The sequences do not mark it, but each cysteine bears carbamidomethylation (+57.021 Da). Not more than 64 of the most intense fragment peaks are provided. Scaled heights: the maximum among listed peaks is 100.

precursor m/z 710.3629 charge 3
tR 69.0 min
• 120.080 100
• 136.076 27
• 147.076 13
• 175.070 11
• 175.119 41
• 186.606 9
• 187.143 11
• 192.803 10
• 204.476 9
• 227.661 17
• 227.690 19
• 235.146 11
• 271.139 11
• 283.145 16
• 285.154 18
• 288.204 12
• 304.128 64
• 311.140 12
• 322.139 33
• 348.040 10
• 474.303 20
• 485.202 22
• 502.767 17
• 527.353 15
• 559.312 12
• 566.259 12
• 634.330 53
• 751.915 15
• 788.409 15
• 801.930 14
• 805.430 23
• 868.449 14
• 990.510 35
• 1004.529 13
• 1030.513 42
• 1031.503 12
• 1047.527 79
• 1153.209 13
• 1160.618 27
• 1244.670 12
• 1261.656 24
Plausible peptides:
  SSFYVNGLTLGGQK(+43.01)CSVIR (confidence 0.90)
Modifications: carbamylation on K14
Mass error: -3.1 ppm
Explained intensity: 75%
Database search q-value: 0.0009
Source protein: Profilin-1 (PFN1, P07737)
Protein positions: 57-75
Order not shown by the fragments: V5-L8, G12-Q13, S16-V17
Marked peaks: 120.080 -> F immonium, 1047.527 -> y9, 304.128 -> b3-H2O, 634.330 -> y5, 1030.513 -> y9-NH3, 175.119 -> y1, 990.510 -> y8, 322.139 -> b3, 136.076 -> Y immonium, 1160.618 -> y10, 1261.656 -> y11, 805.430 -> y6, 485.202 -> b4, 474.303 -> y4, 285.154 -> int. NGL, 283.145 -> int. FY-CO, 788.409 -> y6-NH3, 147.076 -> a2, 311.140 -> int. FY, 288.204 -> y2, 566.259 -> b5-H2O, 175.070 -> b2, 271.139 -> int. VNG

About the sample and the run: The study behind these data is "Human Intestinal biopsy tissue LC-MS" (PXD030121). The biological source of the sample is Homo sapiens. The sample: material: colon biopsy tissue; clinical group: severe ulcerative colitis; treatment: none (no infliximab history). Enzyme used for proteolysis: trypsin. Note that the data were acquired on Orbitrap Exploris 480 with HCD fragmentation.